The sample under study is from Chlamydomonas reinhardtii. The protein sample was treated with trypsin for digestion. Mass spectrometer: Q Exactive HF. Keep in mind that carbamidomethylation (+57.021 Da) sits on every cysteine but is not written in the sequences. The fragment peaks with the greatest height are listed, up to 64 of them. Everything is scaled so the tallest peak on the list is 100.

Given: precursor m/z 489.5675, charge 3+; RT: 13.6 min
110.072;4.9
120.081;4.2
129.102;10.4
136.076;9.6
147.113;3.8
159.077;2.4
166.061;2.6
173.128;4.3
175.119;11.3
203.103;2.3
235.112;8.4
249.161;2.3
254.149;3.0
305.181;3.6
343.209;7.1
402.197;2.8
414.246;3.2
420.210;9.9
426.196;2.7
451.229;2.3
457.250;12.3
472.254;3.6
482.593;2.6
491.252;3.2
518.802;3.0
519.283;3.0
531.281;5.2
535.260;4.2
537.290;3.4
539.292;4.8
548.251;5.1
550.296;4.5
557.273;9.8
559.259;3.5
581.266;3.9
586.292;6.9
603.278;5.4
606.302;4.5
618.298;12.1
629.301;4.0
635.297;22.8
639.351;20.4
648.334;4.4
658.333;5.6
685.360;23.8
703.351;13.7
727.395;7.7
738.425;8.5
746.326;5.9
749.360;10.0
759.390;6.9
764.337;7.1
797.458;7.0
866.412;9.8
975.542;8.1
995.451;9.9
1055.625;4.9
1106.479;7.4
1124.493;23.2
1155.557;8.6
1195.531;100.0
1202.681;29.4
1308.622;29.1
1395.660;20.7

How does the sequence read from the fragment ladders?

Precursor record: m/z 489.5675 | charge 3+ | neutral mass 1465.681 Da.

y series, C-terminal residue first, counted from water plus a proton (19.018):
y1 175.119: +156.101 = R
y? 703.351: +528.232 = unidentified residues
y? 866.412: +163.061 = Y
y? 995.451: +129.039 = E
y? 1124.493: +129.042 = E
y? 1195.531: +71.038 = A
y? 1308.622: +113.091 = L/I
y? 1395.660: +87.038 = S
Gap from the last y ion to MH+: 71.03 = A

b series read N-terminus first; origin at a proton (1.007):
b2 159.077: +158.070 = tentatively A + S, or G + T, order unknown
b? 764.337: +605.260 = unidentified residues

The steps fix ASLAEEY<gap 528.232>R, where a mass stands for residues that they leave open. Read L as L or I.

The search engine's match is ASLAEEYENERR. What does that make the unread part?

ENER weighs 528.229, for the gap of 528.232.
Whole peptide: calculated 1465.680 Da, measured 1465.681.

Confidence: firm, 99%
What each peak is: {"136.076": "Y immonium", "159.077": "b2", "175.119": "y1", "254.149": "b3-H2O", "557.273": "y4-NH3", "703.351": "y5", "746.326": "b7-H2O", "764.337": "b7", "866.412": "y6", "995.451": "y7", "1106.479": "y8-H2O", "1124.493": "y8", "1195.531": "y9", "1308.622": "y10", "1395.660": "y11"}